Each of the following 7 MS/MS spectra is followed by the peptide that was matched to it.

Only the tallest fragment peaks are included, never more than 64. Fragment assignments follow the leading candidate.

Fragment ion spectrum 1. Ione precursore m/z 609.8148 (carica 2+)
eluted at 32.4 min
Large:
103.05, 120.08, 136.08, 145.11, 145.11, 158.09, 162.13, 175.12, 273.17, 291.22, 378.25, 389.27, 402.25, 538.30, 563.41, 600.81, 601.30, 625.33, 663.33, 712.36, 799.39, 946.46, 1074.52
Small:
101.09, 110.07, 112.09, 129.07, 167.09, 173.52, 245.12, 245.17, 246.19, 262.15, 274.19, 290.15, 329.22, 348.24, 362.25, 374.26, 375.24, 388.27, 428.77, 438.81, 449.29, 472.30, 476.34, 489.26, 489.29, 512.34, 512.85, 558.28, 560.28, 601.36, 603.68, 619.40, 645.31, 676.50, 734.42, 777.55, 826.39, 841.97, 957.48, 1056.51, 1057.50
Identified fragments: {"y(1) +R": 175.12, "y(2) +S": 262.15, "y(3) +L": 375.24, "y(4) +Y": 538.30, "y(5) +S": 625.33, "y(6) +S": 712.36, "y(7) +S": 799.39, "y(8) +F": 946.46, "b(1) +[iTRAQ4plex]-Q": 273.17, "b(7)": 957.48, "y(1)-NH3": 158.09, "y(2)-NH3": 245.12, "b(3)-H2O": 489.26, "b(5)-H2O": 663.33, "b(6)-H2O": 826.39, "a(1)": 245.17, "p-H2O^2": 600.81, "p-NH3^2": 601.30, "immonium R-NH3": 112.09, "immonium F": 120.08, "immonium Y": 136.08, "intact tag": 145.11}
Leading candidate: [iTRAQ4plex]-QFSSSYLSR (firm)
Modified residues: an iTRAQ 4-plex tag on the N-terminus
Molecular formula: C51[13C]3H83N14[15N]O17
Species: Homo sapiens

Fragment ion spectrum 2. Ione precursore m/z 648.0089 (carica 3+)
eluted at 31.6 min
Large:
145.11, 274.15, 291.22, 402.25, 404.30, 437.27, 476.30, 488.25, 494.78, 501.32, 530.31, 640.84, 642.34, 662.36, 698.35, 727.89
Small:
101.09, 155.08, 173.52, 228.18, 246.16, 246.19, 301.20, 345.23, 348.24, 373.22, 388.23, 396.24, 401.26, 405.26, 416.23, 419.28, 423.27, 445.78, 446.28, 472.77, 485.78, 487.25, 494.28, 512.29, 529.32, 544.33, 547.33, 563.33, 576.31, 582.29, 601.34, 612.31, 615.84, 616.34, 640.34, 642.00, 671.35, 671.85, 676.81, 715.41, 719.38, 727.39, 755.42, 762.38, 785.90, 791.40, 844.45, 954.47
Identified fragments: {"y(1) +K[iTRAQ4plex]": 291.22, "y(2) +Q": 419.28, "y(3) +Q": 547.33, "y(4) +D": 662.36, "y(5) +E": 791.40, "y(6) +Y": 954.47, "y(8)^2 +K[iTRAQ4plex]D": 671.35, "y(9)^2 +L": 727.89, "b(1) +[iTRAQ4plex]-E": 274.15, "b(2) +V": 373.22, "b(3) +D": 488.25, "b(5)^2 +LK[iTRAQ4plex]": 437.27, "b(6)^2 +D": 494.78, "b(7)^2 +Y": 576.31, "b(8)^2 +E": 640.84, "b(9)^2 +D": 698.35, "b(10)^2 +Q": 762.38, "y(2)-H2O": 401.26, "y(2)-NH3": 402.25, "y(3)-H2O": 529.32, "y(3)-NH3": 530.31, "y(9)-NH3^2": 719.38, "b(6)-H2O^2": 485.78, "a(1)": 246.16, "a(2)": 345.23, "p-H2O^3": 642.00, "p-NH3^3": 642.34, "internal K[iTRAQ4plex]D": 388.23, "internal DLK[iTRAQ4plex]": 501.32, "internal DLK[iTRAQ4plex]D": 616.34, "intact tag": 145.11, "y(8)^2 isotope": 671.85}
Leading candidate: [iTRAQ4plex]-EVDLK[iTRAQ4plex]DYEDQQK[iTRAQ4plex] (firm)
Modified residues: an iTRAQ 4-plex tag on the N-terminus, an iTRAQ 4-plex tag on K5 and an iTRAQ 4-plex tag on K12
Molecular formula: C76[13C]9H136N19[15N]3O29
Species: Homo sapiens

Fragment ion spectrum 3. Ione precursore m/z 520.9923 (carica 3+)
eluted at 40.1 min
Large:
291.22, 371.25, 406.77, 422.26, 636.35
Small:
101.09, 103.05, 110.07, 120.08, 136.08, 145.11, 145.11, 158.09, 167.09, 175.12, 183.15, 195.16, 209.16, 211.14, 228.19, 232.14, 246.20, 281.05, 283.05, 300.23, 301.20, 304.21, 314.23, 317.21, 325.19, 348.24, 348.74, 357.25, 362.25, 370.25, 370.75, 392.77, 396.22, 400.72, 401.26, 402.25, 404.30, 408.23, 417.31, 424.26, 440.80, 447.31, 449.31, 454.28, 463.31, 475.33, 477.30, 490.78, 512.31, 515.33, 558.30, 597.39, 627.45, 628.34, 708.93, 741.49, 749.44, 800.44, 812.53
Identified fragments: {"y(1) +K[iTRAQ4plex]": 291.22, "y(2) +M": 422.26, "y(4) +DV": 636.35, "y(5) +L": 749.44, "b(1) +[iTRAQ4plex]-K[iTRAQ4plex]": 417.31, "b(1)^2": 209.16, "b(3) +PL": 627.45, "b(3)^2": 314.23, "b(4) +N": 741.49, "b(4)^2": 371.25, "b(5) +A": 812.53, "b(5)^2": 406.77, "b(6)^2 +L": 463.31, "b(7)-NH3^2": 512.31, "internal PL-CO": 183.15, "internal PL": 211.14}
Leading candidate: [iTRAQ4plex]-K[iTRAQ4plex]PLNALDVMK[iTRAQ4plex] (good)
Modified residues: an iTRAQ 4-plex tag on the N-terminus, an iTRAQ 4-plex tag on K1 and an iTRAQ 4-plex tag on K10
Molecular formula: C62[13C]9H125N16[15N]3O17S
Species: Homo sapiens

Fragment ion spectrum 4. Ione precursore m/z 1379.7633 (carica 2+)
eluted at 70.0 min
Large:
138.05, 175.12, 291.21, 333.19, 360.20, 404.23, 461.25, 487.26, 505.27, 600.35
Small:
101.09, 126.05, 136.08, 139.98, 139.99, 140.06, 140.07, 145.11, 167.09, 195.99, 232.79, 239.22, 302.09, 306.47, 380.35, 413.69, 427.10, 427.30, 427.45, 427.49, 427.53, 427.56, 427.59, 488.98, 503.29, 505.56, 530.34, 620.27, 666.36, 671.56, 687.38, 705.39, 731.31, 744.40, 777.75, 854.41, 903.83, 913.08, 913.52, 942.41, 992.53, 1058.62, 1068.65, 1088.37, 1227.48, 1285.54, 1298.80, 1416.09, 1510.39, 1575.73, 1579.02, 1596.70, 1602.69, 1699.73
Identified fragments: {"y(1) +R": 175.12, "y(5)": 503.29, "y(6) +Y": 666.36, "b(2) +[iTRAQ4plex]-ST": 333.19, "b(3) +A": 404.23, "b(4) +T": 505.27, "b(6) +IS": 705.39, "b(4)-H2O": 487.26, "b(5)-H2O": 600.35, "b(6)-H2O": 687.38, "b(7)-H2O": 744.40, "internal SGLK[iTRAQ4plex]": 530.34, "immonium Y": 136.08, "intact tag": 145.11}
Leading candidate: [iTRAQ4plex]-STATISGLK[iTRAQ4plex]PGVDYTITVYAVTGR (good)
Modified residues: an iTRAQ 4-plex tag on the N-terminus and an iTRAQ 4-plex tag on K9
Molecular formula: C118[13C]6H204N30[15N]2O38
Species: Homo sapiens

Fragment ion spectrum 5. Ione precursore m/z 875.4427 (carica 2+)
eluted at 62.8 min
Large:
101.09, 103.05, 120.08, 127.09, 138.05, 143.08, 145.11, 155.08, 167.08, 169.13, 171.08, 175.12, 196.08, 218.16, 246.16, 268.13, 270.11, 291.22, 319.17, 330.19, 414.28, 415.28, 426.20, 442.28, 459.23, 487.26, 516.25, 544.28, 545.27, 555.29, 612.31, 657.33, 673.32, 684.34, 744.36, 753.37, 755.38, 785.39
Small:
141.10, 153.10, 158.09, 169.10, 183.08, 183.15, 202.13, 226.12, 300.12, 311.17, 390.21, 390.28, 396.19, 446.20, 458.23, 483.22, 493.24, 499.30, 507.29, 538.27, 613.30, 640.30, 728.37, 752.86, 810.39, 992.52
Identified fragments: {"y(1) +R": 175.12, "y(3) +SG": 319.17, "y(5) +PE": 545.27, "y(6) +Q": 673.32, "y(7) +A": 744.36, "y(14)^2": 752.86, "b(1) +[iTRAQ4plex]-T": 246.16, "b(3) +PV": 442.28, "b(4) +G": 499.30, "y(1)-NH3": 158.09, "a(1)": 218.16, "a(3)": 414.28, "internal AQPE": 426.20, "immonium F": 120.08, "intact tag": 145.11, "y(14)^2 isotope": 753.37}
Leading candidate: [iTRAQ4plex]-TPVGSC[Carbamidomethyl]FLAQPESGR (firm)
Modified residues: an iTRAQ 4-plex tag on the N-terminus and carbamidomethylation on C6
Molecular formula: C72[13C]3H120N21[15N]O24S
Species: Homo sapiens

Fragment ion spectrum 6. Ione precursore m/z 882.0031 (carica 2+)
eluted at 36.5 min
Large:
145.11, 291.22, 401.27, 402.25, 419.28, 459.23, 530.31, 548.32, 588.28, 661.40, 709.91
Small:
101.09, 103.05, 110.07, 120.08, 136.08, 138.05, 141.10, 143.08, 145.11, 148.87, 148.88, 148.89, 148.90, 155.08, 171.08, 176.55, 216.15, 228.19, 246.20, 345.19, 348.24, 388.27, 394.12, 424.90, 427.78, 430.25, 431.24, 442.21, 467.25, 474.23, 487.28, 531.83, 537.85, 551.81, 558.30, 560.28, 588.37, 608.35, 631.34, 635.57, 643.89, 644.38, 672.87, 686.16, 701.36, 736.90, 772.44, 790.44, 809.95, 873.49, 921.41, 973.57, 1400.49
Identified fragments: {"y(1) +K[iTRAQ4plex]": 291.22, "y(2) +Q": 419.28, "y(3) +E": 548.32, "y(4) +L": 661.40, "y(5) +E": 790.44, "y(6)^2 +K[iTRAQ4plex]": 531.83, "y(7)^2 +L": 588.37, "y(9)^2 +NE": 709.91, "b(1) +[iTRAQ4plex]-A": 216.15, "b(2) +E": 345.19, "b(3) +N": 459.23, "b(4) +E": 588.28, "b(5) +L": 701.36, "b(6) +K[iTRAQ4plex]": 973.57, "b(6)^2": 487.28, "b(7)^2 +E": 551.81, "b(8)^2 +L": 608.35, "b(9)^2 +E": 672.87, "b(10)^2 +Q": 736.90, "y(2)-H2O": 401.27, "y(2)-NH3": 402.25, "y(3)-H2O": 530.31, "y(4)-NH3": 644.38, "y(5)-H2O": 772.44, "y(8)-H2O^2": 643.89, "b(3)-NH3": 442.21, "a(3)": 431.24, "a(4)": 560.28, "p-NH3^2": 873.49}
Leading candidate: [iTRAQ4plex]-AENELK[iTRAQ4plex]ELEQK[iTRAQ4plex] (firm)
Modified residues: an iTRAQ 4-plex tag on the N-terminus, an iTRAQ 4-plex tag on K6 and an iTRAQ 4-plex tag on K11
Molecular formula: C68[13C]9H131N18[15N]3O25
Species: Homo sapiens

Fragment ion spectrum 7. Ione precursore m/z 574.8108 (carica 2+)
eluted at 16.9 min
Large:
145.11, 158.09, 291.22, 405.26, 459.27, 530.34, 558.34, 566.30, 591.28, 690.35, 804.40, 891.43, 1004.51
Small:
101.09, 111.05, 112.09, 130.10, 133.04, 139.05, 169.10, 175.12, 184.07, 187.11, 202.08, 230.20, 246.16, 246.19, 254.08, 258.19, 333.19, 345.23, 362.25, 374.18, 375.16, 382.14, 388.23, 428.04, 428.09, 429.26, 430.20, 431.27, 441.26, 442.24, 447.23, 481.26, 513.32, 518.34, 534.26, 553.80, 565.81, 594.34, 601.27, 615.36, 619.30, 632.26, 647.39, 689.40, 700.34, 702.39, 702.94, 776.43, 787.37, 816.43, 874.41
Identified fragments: {"y(1) +R": 175.12, "y(2) +A": 246.16, "y(3) +S": 333.19, "y(4) +N": 447.23, "y(5) +S": 534.26, "y(6) +G": 591.28, "y(7) +V": 690.35, "y(8) +N": 804.40, "y(9) +S": 891.43, "b(1) +[iTRAQ4plex]-I": 258.19, "b(2) +S": 345.23, "b(3) +N": 459.27, "b(4) +V": 558.34, "b(5) +G": 615.36, "b(6) +S": 702.39, "b(7) +N": 816.43, "y(1)-NH3": 158.09, "y(4)-NH3": 430.20, "y(8)-NH3": 787.37, "b(3)-H2O": 441.26, "b(3)-NH3": 442.24, "a(1)": 230.20, "a(3)": 431.27, "a(4)": 530.34, "p-H2O^2": 565.81, "p-NH3^2": 566.30, "internal SN-H2O": 184.07, "internal SN": 202.08, "immonium R-NH3": 112.09, "intact tag": 145.11}
Leading candidate: [iTRAQ4plex]-ISNVGSNSAR (firm)
Modified residues: an iTRAQ 4-plex tag on the N-terminus
Molecular formula: C43[13C]3H81N16[15N]O17
Species: Homo sapiens

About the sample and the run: The sample under study is from Homo sapiens. Proteolytic enzyme: trypsin. Instrument: LTQ Orbitrap; fragmentation: HCD.